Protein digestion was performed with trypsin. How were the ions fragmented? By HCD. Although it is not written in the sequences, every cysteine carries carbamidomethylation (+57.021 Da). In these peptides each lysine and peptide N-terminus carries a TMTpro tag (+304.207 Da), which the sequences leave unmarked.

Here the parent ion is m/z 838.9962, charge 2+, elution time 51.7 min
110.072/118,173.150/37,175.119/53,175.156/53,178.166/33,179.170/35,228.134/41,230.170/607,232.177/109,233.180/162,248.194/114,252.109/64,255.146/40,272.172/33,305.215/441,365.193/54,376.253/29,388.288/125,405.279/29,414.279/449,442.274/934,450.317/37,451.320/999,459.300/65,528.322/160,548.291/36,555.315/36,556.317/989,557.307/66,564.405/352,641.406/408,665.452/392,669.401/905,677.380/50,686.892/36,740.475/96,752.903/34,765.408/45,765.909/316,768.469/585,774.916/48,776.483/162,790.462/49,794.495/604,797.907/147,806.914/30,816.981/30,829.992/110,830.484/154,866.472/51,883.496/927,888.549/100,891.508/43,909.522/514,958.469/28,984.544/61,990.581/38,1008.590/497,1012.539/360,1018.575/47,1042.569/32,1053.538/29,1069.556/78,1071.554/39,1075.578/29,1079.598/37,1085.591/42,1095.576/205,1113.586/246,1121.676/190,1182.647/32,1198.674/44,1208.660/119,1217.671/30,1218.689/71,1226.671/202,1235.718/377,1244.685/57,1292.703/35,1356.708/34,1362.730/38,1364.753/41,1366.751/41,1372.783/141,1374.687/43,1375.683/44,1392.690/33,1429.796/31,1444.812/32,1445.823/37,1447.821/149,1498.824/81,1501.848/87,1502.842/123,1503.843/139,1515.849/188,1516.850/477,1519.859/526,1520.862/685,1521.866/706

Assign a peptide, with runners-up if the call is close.
HNIVDETLK 0.99

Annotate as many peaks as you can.
110.072 [immonium H], 228.134 [internal NI], 305.215 [whole tag], 414.279 [a1], 442.274 [b1], 451.320 [y1], 528.322 [a2], 548.291 [b7-H2O 2+], 556.317 [b2], 564.405 [y2], 641.406 [a3], 665.452 [y3], 669.401 [b3], 740.475 [a4], 768.469 [b4], 776.483 [y4-H2O], 794.495 [y4], 829.992 [p-H2O 2+], 830.484 [p-NH3 2+], 866.472 [b5-NH3], 883.496 [b5], 891.508 [y5-H2O], 909.522 [y5], 984.544 [a6], 990.581 [y6-H2O], 1008.590 [y6], 1012.539 [b6], 1085.591 [a7], 1095.576 [b7-H2O], 1113.586 [b7], 1121.676 [y7], 1198.674 [a8], 1208.660 [b8-H2O], 1218.689 [y8-NH3], 1226.671 [b8], 1235.718 [y8]